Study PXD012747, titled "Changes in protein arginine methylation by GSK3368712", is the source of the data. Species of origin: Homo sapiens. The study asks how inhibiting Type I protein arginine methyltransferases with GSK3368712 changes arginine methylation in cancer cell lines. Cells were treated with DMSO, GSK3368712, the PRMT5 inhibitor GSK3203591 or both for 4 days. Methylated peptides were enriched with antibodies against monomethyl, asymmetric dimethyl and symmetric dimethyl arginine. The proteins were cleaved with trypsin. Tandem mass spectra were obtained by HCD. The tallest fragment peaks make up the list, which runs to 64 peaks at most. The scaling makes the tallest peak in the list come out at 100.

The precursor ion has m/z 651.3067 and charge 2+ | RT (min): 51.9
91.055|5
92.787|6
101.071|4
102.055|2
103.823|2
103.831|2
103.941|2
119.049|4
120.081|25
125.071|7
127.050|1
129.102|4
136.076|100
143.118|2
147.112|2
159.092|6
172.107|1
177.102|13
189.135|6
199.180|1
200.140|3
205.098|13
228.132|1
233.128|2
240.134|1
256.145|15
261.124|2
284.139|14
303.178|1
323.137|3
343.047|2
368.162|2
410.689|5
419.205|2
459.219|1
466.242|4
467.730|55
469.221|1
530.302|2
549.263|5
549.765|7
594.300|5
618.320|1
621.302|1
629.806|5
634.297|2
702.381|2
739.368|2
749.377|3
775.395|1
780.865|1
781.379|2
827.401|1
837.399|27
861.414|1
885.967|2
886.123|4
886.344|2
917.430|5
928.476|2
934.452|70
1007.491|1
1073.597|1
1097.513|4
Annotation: [(101.071, "imm(Q)"), (120.081, "imm(F)"), (136.076, "imm(Y)"), (159.092, "imm(W)"), (172.107, "y(1)-NH3"), (177.102, "a(2)"), (189.135, "y(1)"), (205.098, "b(2)"), (233.128, "int. YP-CO"), (256.145, "int. PW-CO"), (261.124, "int. YP"), (284.139, "int. PW"), (303.178, "y(2)"), (368.162, "b(3)"), (410.689, "y(6)-NH3^2"), (419.205, "y(6)^2"), (459.219, "y(7)-NH3^2"), (466.242, "y(3)"), (467.730, "y(7)^2"), (469.221, "int. PWGQ"), (549.263, "y(8)^2"), (594.300, "y(4)"), (634.297, "y(5)-NH3"), (837.399, "y(6)"), (917.430, "y(7)-NH3"), (934.452, "y(7)"), (1097.513, "y(8)")]
Best hit: GFYPWGQYNR[Methyl]
Confidence: high, 99%
Calculated mass: 1300.5989 Da
Precursor mass error: -0.0 ppm
Bond coverage: 7 of 9
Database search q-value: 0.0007
Organism: Homo sapiens
Order not fixed by the main ion series: G1-F2, W5-G6